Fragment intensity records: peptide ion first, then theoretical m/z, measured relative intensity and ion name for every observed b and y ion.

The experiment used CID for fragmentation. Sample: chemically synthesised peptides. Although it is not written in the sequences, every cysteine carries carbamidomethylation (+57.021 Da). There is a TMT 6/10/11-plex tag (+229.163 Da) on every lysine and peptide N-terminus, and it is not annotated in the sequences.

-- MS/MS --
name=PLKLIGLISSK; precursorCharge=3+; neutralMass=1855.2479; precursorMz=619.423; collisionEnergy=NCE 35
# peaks
[188.642, 1] [y1^2] [376.276, 18] [y1] [399.286, 24] [b3^2] [440.307, 5] [b2] [455.828, 48] [b4^2] [463.308, 15] [y2]
[512.370, 52] [b5^2] [530.352, 12] [y8^2] [540.881, 62] [b6^2] [550.340, 51] [y3] [597.423, 100] [b7^2] [653.965, 48] [b8^2]
[663.424, 28] [y4] [697.481, 19] [b9^2] [708.981, 7] [y9^2] [740.997, 4] [b10^2] [765.523, 2] [y10^2] [776.508, 8] [y5]
[797.565, 3] [b3] [833.529, 35] [y6] [910.649, 2] [b4] [946.613, 8] [y7] [1023.733, 2] [b5] [1059.698, 3] [y8]
[1080.755, 4] [b6] [1193.839, 2] [b7] [1306.923, 1] [b8]

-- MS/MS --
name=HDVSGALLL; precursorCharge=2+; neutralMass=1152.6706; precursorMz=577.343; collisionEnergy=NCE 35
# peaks
[245.186, 4] [y2] [358.270, 1] [y3] [363.193, 2] [b5^2] [398.711, 26] [b6^2] [455.253, 100] [b7^2] [482.256, 2] [b2]
[486.329, 1] [y5] [511.795, 50] [b8^2] [581.324, 1] [b3] [668.357, 1] [b4] [787.456, 3] [y8] [796.415, 9] [b6]
[909.499, 15] [b7]

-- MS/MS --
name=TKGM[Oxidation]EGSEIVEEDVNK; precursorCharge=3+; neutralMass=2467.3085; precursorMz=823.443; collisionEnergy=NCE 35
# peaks
[376.276, 11] [y1] [490.319, 37] [y2] [511.291, 6] [b5^2] [583.318, 3] [b7^2] [589.387, 40] [y3] [647.839, 40] [b8^2]
[704.414, 100] [y4] [753.916, 60] [b10^2] [833.457, 26] [y5] [882.958, 31] [b12^2] [940.472, 71] [b13^2] [962.499, 49] [y6]
[990.006, 37] [b14^2] [1047.027, 17] [b15^2] [1061.568, 37] [y7] [1174.652, 9] [y8] [1447.748, 3] [y11]

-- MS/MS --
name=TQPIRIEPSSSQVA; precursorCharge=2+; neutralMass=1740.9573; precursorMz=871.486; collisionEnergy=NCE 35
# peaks
[331.218, 3] [b1] [459.276, 7] [b2] [534.324, 9] [b7^2] [556.329, 1] [b3] [582.851, 1] [b8^2] [626.367, 2] [b9^2]
[642.351, 1] [y12^2] [669.413, 9] [b4] [675.331, 8] [y7] [713.399, 9] [b11^2] [777.428, 100] [b12^2] [804.373, 2] [y8]
[825.514, 3] [b5] [826.962, 60] [b13^2] [938.598, 2] [b6] [1067.641, 21] [b7] [1073.559, 3] [y10] [1251.726, 1] [b9]
[1283.695, 10] [y12] [1338.758, 1] [b10] [1411.754, 2] [y13] [1425.790, 2] [b11] [1553.849, 2] [b12]